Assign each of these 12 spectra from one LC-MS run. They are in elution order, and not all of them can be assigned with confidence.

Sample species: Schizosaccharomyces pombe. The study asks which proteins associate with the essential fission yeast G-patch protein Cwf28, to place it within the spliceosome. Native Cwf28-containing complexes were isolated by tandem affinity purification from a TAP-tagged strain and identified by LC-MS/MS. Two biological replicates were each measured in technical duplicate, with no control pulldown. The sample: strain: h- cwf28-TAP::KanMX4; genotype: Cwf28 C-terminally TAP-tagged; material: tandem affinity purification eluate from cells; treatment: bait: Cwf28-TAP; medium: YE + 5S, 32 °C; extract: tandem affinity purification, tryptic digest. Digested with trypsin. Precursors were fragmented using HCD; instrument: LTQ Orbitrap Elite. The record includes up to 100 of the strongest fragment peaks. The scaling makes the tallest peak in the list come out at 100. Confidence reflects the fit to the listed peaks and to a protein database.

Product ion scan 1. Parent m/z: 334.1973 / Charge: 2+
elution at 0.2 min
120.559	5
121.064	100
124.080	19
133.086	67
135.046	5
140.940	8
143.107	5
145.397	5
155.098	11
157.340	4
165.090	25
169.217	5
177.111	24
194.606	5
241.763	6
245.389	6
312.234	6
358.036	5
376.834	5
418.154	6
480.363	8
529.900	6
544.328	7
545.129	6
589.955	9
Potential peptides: unknown

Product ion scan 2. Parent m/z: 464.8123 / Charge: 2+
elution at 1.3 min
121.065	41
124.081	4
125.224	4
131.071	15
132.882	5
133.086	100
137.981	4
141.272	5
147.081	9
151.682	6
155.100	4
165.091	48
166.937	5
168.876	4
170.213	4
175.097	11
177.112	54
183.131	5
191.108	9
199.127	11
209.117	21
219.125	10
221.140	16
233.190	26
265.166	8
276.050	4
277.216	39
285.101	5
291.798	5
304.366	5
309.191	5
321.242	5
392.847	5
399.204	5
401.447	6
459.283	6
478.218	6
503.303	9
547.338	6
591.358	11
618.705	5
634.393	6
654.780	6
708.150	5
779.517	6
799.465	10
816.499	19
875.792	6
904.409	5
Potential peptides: unidentified

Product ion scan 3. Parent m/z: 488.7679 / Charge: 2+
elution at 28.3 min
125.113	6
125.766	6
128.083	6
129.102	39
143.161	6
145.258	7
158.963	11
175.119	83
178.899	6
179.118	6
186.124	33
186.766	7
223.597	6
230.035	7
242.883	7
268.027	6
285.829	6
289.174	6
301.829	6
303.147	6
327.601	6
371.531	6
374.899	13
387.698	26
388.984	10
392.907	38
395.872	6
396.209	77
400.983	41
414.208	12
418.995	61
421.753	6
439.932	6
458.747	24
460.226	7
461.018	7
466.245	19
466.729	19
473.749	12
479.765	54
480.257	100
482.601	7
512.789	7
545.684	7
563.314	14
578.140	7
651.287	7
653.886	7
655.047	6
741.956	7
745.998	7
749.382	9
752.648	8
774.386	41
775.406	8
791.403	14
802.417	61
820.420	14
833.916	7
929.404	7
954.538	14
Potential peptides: unknown

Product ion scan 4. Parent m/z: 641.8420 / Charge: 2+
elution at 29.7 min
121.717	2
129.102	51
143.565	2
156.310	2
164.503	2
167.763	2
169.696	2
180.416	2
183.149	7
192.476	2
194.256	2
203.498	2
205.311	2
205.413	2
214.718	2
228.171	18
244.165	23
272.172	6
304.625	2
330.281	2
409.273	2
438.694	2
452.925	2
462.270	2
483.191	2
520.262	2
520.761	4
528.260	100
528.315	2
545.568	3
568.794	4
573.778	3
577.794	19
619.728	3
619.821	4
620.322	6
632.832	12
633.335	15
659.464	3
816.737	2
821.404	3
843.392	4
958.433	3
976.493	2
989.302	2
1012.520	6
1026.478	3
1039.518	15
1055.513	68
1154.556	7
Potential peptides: not identified

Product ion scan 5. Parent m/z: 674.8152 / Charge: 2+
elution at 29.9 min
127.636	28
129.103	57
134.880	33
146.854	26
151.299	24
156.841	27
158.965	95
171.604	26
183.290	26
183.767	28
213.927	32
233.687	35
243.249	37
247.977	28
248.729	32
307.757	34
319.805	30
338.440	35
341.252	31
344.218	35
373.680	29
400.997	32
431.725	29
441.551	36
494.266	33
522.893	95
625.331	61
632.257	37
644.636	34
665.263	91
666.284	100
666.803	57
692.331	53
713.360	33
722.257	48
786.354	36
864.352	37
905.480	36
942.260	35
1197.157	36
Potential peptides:
* KNELEGDDATEK 60%
Peak labels: {"864.352": "y8", "786.354": "b7", "129.103": "y1-H2O"}

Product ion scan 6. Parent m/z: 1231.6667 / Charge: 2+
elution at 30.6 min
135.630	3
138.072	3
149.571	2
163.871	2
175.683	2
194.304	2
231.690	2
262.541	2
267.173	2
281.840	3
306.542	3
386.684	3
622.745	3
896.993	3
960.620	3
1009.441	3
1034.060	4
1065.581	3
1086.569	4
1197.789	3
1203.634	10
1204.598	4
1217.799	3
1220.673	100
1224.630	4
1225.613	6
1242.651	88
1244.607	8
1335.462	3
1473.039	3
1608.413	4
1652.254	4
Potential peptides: not identified

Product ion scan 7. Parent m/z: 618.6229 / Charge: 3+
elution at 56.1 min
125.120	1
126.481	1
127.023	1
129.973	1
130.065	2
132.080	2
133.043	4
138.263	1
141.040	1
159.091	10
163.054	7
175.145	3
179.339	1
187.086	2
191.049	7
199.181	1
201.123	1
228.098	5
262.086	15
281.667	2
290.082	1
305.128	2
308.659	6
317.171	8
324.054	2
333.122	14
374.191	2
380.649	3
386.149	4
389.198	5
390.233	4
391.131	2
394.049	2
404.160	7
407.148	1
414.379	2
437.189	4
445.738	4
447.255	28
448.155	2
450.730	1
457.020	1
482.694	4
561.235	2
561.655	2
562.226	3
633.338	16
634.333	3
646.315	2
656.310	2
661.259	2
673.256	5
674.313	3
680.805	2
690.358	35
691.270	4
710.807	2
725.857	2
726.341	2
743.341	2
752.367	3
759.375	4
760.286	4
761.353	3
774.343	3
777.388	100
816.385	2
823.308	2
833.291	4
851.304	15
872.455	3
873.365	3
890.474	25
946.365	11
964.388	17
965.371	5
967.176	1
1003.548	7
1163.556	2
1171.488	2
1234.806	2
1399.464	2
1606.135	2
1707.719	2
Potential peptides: no confident match

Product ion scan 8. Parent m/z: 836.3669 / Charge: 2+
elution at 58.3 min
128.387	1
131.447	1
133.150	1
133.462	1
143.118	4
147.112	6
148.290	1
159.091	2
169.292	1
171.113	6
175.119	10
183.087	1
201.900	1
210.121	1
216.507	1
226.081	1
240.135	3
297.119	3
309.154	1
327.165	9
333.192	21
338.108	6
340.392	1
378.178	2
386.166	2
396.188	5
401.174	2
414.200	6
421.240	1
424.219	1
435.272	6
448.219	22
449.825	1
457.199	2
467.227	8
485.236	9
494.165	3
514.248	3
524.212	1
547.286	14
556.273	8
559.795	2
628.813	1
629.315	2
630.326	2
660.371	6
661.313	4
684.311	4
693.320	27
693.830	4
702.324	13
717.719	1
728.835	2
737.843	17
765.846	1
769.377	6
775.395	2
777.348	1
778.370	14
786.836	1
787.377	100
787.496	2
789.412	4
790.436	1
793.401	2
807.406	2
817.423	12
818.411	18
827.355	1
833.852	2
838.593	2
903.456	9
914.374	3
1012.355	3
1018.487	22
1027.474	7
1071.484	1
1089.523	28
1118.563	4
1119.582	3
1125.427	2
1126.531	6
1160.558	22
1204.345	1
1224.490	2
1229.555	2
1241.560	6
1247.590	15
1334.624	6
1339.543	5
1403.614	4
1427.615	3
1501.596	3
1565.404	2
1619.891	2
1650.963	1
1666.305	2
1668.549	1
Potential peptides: not identified

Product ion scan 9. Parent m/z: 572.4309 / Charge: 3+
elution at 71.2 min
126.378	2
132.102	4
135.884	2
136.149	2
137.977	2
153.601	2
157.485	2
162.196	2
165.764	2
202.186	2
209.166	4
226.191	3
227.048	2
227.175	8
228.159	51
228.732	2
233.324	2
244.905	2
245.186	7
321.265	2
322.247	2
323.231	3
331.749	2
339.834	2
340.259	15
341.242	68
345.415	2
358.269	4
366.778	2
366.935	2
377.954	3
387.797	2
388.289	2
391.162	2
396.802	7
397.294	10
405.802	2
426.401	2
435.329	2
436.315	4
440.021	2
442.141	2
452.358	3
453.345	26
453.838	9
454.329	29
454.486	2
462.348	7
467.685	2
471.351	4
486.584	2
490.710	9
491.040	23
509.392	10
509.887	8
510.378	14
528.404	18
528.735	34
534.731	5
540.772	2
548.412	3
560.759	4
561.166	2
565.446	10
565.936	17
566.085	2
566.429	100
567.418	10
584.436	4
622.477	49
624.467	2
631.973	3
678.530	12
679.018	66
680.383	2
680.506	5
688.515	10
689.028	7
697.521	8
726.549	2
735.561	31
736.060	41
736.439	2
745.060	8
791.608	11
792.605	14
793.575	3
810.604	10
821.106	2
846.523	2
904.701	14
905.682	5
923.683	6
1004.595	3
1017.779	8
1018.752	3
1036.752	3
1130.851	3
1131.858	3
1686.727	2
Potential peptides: unidentified

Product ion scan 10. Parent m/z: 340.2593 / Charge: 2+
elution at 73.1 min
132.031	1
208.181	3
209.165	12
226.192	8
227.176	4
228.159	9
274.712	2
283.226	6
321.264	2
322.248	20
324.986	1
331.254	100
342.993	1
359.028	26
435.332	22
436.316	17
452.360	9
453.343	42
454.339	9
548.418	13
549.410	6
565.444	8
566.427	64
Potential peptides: none found

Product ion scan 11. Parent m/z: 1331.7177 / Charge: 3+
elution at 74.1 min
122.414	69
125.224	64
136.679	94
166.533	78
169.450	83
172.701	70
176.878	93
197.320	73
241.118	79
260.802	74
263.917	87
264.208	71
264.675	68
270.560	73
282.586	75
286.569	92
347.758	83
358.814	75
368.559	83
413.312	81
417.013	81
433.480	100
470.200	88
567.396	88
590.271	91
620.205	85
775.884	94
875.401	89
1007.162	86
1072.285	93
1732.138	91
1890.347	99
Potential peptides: no confident match

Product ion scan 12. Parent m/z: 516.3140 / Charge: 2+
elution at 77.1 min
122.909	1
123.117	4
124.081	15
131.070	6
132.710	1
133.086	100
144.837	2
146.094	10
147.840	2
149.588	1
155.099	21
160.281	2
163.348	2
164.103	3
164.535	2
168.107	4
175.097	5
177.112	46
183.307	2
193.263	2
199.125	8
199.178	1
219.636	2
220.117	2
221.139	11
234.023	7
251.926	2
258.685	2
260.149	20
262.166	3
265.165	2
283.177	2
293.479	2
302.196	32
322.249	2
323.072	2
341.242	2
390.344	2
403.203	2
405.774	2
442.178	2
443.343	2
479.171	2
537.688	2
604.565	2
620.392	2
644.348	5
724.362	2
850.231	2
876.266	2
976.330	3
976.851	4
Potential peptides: none found